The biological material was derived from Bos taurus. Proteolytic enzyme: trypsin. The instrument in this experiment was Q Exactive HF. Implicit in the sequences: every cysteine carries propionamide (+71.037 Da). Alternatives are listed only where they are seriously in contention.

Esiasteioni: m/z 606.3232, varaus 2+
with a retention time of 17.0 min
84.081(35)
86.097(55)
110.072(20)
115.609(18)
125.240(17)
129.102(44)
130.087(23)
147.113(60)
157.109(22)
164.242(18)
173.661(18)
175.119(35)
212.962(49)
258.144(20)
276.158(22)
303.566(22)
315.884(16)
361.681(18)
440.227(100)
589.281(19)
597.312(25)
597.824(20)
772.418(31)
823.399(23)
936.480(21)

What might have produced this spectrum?
RPADPNATLEK, very strong

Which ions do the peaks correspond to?
Imm-K-NH3 at 84.081, Imm-L/I at 86.097, y1-H2O at 129.102, y1-NH3 at 130.087, y1 at 147.113, y2-H2O at 258.144, y2 at 276.158, b7++ at 361.681, b4 at 440.227, precursor-H2O++ at 597.312, y7 at 772.418, b8 at 823.399, b9 at 936.480

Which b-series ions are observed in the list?
b4, b7, b8 and b9.

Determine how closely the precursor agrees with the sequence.
The calculated m/z equals 606.3226; accordingly, the error equals +1.0 ppm.

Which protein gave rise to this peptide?
Ceramide synthase 4 (CERS4, Q5E9R6), residues 76 to 86.

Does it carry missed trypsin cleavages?
None.